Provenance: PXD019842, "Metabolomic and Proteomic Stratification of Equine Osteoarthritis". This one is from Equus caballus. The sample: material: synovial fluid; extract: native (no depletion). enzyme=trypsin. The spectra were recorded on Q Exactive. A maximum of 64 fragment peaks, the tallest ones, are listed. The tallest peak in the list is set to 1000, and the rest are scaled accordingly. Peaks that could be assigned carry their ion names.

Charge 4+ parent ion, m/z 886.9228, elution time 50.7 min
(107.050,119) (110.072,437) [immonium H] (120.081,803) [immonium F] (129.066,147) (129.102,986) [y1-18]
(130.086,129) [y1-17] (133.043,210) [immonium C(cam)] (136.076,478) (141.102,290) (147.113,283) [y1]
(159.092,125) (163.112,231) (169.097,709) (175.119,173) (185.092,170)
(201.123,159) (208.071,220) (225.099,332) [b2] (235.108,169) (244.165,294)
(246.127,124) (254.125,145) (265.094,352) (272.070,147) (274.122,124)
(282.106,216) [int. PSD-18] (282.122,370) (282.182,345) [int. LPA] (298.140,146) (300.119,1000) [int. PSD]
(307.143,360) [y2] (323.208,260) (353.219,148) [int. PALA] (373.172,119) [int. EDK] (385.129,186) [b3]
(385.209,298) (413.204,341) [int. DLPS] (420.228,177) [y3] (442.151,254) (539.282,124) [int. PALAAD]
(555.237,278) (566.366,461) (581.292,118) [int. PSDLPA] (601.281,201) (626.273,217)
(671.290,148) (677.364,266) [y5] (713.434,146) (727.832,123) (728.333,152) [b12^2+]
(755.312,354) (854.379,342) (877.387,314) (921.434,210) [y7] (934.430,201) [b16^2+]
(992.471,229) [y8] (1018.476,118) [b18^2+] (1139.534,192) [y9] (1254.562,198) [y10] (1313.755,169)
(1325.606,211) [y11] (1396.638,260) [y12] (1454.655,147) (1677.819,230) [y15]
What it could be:
* SHC[Carbamidomethyl]IAEVK[Carboxymethyl]EDDLPSDLPALAADFAEDKEIC[Carbamidomethyl]K | 65%
Observed mass: 3543.662 Da